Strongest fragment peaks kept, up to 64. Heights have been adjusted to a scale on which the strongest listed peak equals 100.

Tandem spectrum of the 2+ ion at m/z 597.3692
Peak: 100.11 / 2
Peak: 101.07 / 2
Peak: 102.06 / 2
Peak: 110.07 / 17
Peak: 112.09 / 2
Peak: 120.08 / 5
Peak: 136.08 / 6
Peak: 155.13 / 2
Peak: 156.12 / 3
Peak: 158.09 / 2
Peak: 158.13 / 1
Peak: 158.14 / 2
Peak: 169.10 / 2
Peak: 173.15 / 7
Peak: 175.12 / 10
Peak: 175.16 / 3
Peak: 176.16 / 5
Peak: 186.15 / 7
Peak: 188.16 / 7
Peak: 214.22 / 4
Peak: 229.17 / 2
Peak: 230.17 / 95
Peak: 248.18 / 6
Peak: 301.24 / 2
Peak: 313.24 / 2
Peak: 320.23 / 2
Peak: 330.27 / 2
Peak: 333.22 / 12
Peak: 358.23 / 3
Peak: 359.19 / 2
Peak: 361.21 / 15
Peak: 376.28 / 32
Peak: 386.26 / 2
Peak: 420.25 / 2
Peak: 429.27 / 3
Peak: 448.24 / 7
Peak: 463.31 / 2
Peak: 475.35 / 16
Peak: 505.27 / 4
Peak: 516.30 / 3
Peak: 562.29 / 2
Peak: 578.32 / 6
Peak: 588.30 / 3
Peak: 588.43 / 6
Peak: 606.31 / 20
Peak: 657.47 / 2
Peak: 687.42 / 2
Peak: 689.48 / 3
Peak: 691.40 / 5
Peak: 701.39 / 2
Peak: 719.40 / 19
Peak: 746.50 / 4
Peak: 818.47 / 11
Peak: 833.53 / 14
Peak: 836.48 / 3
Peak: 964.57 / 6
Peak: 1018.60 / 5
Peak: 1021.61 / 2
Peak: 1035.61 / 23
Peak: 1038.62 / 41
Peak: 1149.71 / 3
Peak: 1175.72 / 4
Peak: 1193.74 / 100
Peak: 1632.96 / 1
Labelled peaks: y1 +K(+229.16) (376.28) | y2 +V (475.35) | y3 +I (588.43) | y4 +T (689.48) | y5 +G (746.50) | y6 +S (833.53) | b1 +(+229.16)-M (361.21) | b2 +S (448.24) | b3 +G (505.27) | b4 +T (606.31) | b5 +I (719.40) | b6 +V (818.47) | b4-H2O (588.30) | b5-H2O (701.39) | a1 (333.22) | a2 (420.25) | a4 (578.32) | a5 (691.40) | p (1193.74) | int SGTI (359.19) | intact tag (230.17)
Candidate: (+229.16)-MSGTIVK(+229.16)
Assignment confidence: almost certain, 99%
Mass error: -1.4 ppm
Matched intensity: 64%
Residues the ladder does not order: none

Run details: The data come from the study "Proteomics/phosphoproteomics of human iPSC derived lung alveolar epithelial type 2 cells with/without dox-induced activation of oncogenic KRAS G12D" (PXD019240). Source organism: Homo sapiens. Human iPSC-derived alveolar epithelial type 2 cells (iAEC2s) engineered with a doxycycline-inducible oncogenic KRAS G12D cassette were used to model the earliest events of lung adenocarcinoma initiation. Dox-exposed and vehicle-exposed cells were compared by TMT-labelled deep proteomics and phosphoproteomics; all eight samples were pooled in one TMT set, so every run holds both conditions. Experimental condition: strain: iPSC line with NKX2-1 GFP and SFTPC tdTomato reporters; material: iPSC-derived alveolar epithelial type 2 cells; genotype: doxycycline-inducible KRAS G12D in AAVS1; extract: whole proteome; tmt mix: doxycycline vs vehicle. The sample was digested using trypsin. The instrument was Q Exactive HF-X. Where isotope peaks gave a fragment's charge, it was converted to its singly charged m/z.